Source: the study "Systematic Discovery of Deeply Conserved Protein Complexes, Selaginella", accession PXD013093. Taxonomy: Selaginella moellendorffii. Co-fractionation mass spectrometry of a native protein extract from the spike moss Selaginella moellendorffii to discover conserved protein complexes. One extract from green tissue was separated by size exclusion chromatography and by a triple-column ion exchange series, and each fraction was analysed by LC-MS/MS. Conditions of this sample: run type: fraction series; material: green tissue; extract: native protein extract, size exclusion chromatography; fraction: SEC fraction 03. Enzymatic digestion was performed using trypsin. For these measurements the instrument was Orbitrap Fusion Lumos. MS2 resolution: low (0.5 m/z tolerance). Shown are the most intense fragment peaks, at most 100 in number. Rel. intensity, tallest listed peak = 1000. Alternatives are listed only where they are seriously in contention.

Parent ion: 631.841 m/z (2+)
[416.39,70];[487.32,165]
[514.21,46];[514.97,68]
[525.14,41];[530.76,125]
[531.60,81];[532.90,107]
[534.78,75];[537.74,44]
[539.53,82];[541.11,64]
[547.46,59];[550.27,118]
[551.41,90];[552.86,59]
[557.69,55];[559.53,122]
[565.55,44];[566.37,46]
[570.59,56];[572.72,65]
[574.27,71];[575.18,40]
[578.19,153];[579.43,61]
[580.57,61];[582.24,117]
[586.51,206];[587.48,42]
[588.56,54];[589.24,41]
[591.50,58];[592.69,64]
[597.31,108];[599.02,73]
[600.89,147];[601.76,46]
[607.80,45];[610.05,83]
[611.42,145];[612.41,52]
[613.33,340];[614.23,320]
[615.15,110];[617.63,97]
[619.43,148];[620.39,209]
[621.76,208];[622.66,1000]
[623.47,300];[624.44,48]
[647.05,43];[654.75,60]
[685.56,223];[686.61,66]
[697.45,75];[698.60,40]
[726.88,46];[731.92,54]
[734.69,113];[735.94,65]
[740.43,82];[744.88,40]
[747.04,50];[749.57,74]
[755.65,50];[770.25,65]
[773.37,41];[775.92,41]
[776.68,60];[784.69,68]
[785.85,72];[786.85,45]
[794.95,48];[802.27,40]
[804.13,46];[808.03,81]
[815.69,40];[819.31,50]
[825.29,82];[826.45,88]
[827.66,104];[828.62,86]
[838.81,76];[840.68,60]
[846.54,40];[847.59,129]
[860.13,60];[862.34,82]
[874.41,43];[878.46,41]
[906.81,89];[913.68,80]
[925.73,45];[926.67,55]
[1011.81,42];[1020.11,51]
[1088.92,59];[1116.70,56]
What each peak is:
precursor-18(2+)	622.66
y6	685.56
y5	586.51
y4	487.32
b5	578.19
b8	847.59
y8	913.68
y3	416.39
y7	784.69
y6+i	686.61
y5+i	587.48
Putative peptide: TTM(+15.99)EVVVAQLR
Confidence: 0.99
Molecular formula: C53H95N15O18S | Calculated monoisotopic mass: 1261.6700 Da | Observed mass: 1261.667 Da | Stretches of unproven order: T1-M3, Q9-R11